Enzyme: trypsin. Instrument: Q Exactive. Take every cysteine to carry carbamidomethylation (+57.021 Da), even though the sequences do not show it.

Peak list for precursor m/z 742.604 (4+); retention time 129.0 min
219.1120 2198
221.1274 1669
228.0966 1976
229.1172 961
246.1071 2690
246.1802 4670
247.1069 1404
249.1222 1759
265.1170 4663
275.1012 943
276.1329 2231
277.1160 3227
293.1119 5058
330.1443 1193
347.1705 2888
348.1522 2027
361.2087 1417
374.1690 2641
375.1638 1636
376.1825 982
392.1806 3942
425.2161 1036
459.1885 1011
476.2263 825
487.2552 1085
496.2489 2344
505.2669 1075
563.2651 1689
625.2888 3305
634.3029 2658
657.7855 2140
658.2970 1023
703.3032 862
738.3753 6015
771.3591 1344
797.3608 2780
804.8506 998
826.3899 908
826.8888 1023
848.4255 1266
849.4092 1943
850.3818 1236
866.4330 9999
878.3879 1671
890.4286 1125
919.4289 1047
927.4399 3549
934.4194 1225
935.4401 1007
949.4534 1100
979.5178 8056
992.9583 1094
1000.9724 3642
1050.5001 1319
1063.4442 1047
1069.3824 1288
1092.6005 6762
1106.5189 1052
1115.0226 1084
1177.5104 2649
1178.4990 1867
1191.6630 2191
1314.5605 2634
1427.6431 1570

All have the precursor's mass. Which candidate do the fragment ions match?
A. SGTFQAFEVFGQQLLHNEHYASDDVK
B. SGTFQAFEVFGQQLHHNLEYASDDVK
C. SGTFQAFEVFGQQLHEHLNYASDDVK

Select A (SGTFQAFEVFGQQLLHNEHYASDDVK). Matching the b and y ions to the spectrum gives 16 for A, 12 for B and 12 for C.

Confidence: almost certain
Peak annotations:
b3-H2O: 228.0966
b3: 246.1071
y2: 246.1802
int AFE-H2O: 330.1443
int FQA: 347.1705
int AFE: 348.1522
y3: 361.2087
b4-H2O: 375.1638
int FEV: 376.1825
y4: 476.2263
y5: 563.2651
y6: 634.3029
y11++: 657.7855
y7: 797.3608
y14-NH3++: 826.3899
y14-NH3++ M+1: 826.8888
b8-H2O: 850.3818
y15-NH3++: 890.4286
y16++: 927.4399
y8: 934.4194
b9-H2O: 949.4534
y17++: 1000.9724
y18++: 1050.5001
y9: 1063.4442
y19-NH3++: 1106.5189
y19++: 1115.0226
y10: 1177.5104
y11: 1314.5605
b13: 1427.6431